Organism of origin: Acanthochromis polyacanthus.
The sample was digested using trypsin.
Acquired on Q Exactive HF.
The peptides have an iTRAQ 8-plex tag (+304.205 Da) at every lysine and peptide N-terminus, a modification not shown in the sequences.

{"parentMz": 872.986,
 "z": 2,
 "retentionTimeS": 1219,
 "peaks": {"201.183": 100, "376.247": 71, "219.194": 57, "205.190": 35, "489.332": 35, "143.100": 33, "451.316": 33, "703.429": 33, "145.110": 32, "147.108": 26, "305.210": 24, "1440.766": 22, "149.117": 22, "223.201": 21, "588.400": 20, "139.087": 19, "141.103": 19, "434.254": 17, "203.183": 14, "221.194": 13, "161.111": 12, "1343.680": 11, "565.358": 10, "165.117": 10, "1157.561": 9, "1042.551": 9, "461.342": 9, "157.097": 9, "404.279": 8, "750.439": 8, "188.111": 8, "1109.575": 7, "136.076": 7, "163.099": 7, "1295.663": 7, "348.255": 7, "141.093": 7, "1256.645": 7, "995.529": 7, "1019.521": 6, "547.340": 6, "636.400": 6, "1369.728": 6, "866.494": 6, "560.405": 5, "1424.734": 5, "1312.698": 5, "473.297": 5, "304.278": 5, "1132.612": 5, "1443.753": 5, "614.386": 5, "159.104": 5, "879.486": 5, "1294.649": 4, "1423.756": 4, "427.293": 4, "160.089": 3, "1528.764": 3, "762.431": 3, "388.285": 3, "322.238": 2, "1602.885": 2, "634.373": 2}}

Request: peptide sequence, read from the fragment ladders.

The neutral mass calculated from the precursor m/z 872.986 and charge 2+ is 1743.957 Da.

y ladder (C-terminus first), start = water + proton (19.018):
y1 451.316: +432.298 = K(+304.21)
y2 565.358: +114.042 = N
y3 636.400: +71.042 = A
y4 750.439: +114.039 = N
y5 879.486: +129.047 = E
y6 1042.551: +163.065 = Y
y7 1157.561: +115.010 = D
y8 1256.645: +99.084 = V
y9 1369.728: +113.083 = L/I
Mass difference, last y ion to MH+: 375.24 = A with the terminal +304.21

Reading from the N-terminal end, the b series starts at a proton (1.007):
b1 376.247: +375.240 = A with the terminal +304.21
b2 489.332: +113.085 = L/I
b3 588.400: +99.068 = V
b4 703.429: +115.029 = D
b5 866.494: +163.065 = Y
b6 995.529: +129.035 = E
b7 1109.575: +114.046 = N
b9 1294.649: +185.074 = possibly A + N, or G + Q (order not shown)
What is left from the last b ion to MH+ less water: 432.31 = K(+304.21)

The match is ALVDYENANK (calculated mass 1743.962 Da). The masses do not tell L from I, so that choice is not read from the ladders.

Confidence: 99%
Peak annotations: Y immonium 136.076, whole tag 305.210, a1+ 348.255, b1+ 376.247, y1+ 451.316, a2+ 461.342, b2+ 489.332, a3+ 560.405, y2+ 565.358, b3+ 588.400, y3+ 636.400, b4+ 703.429, y4+ 750.439, b5+ 866.494, y5+ 879.486, b6+ 995.529, y6+ 1042.551, b7+ 1109.575, y7+ 1157.561, y8+ 1256.645, b9+ 1294.649, b9+ isotope 1295.663, y9+ 1369.728